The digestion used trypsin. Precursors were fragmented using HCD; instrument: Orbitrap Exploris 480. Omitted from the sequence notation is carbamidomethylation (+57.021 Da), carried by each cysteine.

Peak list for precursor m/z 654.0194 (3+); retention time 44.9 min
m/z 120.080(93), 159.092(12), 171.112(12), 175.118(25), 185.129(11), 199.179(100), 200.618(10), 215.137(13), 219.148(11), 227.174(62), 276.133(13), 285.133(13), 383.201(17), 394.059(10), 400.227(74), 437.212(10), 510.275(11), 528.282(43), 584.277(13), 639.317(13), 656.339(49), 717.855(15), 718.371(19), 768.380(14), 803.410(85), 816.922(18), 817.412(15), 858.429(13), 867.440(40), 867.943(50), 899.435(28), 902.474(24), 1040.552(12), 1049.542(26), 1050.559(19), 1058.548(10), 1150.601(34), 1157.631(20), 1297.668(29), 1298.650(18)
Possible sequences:
1. LLTPTHFTFVFQQPQR - confident
Modifications: none
Chemical formula: C93H138N24O23
Calculated mass: 1959.0367 Da
Precursor mass error: -0.2 ppm
Precursor neutral mass: 1959.036 Da
Peaks accounted for: {"y1+": 175.118, "y3+": 400.227, "y3++": 200.618, "y4+": 528.282, "y5+": 656.339, "y6+": 803.410, "y7+": 902.474, "y8+": 1049.542, "y9+": 1150.601, "y10+": 1297.668, "y11++": 717.855, "y12++": 768.380, "y13++": 816.922, "y14++": 867.440, "b2+": 227.174, "b9+": 1058.548, "b10+": 1157.631, "y3-NH3+": 383.201, "y4-H2O+": 510.275, "y5-NH3+": 639.317, "y14-H2O++": 858.429, "b9-H2O+": 1040.552, "a2+": 199.179, "internal-LT": 215.137, "internal-FQ": 276.133, "internal-HF": 285.133, "internal-TPTH": 437.212, "internal-PTHFT": 584.277, "Imm-F": 120.080, "y14++ iso1": 867.943}